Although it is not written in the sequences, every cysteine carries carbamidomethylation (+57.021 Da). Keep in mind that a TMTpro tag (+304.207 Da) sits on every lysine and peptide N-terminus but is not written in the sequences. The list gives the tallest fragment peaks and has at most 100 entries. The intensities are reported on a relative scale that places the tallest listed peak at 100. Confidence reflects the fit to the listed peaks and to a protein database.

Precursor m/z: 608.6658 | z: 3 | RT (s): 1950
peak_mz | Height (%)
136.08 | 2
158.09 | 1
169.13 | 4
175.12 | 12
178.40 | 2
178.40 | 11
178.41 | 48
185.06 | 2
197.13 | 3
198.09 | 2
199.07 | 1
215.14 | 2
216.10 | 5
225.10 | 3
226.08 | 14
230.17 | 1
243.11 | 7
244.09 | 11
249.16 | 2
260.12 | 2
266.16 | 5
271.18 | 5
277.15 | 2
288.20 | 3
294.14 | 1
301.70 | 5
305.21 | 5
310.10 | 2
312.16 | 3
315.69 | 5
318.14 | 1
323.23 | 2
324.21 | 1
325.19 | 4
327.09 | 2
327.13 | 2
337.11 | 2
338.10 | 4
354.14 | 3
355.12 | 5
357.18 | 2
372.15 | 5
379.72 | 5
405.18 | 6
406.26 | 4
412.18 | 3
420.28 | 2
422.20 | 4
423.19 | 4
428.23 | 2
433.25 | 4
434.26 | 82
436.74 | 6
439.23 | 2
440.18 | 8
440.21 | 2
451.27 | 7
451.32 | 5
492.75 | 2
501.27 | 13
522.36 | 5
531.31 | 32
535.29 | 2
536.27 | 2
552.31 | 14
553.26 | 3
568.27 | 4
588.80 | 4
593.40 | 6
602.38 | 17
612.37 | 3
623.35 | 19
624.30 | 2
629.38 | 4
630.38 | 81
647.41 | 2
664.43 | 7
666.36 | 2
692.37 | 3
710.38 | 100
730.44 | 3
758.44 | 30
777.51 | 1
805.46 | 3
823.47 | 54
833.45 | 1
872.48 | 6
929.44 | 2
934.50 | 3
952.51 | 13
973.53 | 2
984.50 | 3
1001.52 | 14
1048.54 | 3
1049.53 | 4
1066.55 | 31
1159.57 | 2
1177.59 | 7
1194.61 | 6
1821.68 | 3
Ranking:
  EPVQNEISATYIR - almost certain
Formula: C74[13C]7H131N19[15N]2O26
Order taken from the database: none
Peaks accounted for: imm. Y 136.08; y1-NH3 158.09; PV-CO internal 169.13; y1 175.12; PV internal 197.13; NE-CO internal 216.10; NE-H2O internal 226.08; QN internal 243.11; NE internal 244.09; YI-CO internal 249.16; SAT internal 260.12; y2-NH3 271.18; YI internal 277.15; y2 288.20; intact tag 305.21; PVQ internal 325.19; QNE-H2O internal 354.14; NEI internal 357.18; QNE internal 372.15; a1 406.26; SATY internal 423.19; y3-H2O 433.25; b1 434.26; PVQN internal 439.23; y3 451.27; b2 531.31; y4-NH3 535.29; y4 552.31; PVQNE internal 568.27; y10-H2O++ 588.80; a3 602.38; b3-H2O 612.37; y5 623.35; b3 630.38; y6-H2O 692.37; y6 710.38; a4 730.44; b4 758.44; y7-H2O 805.46; y7 823.47; b5 872.48; y8-H2O 934.50; y8 952.51; a6 973.53; b6-NH3 984.50; b6 1001.52; y9-H2O 1048.54; y9-NH3 1049.53; y9 1066.55; y10-NH3 1177.59; y10 1194.61

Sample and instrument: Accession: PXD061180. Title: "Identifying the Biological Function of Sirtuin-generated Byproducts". Organism of origin: Homo sapiens. Enzyme used for proteolysis: trypsin. Acquisition details: instrument Orbitrap Fusion Lumos, fragmentation HCD.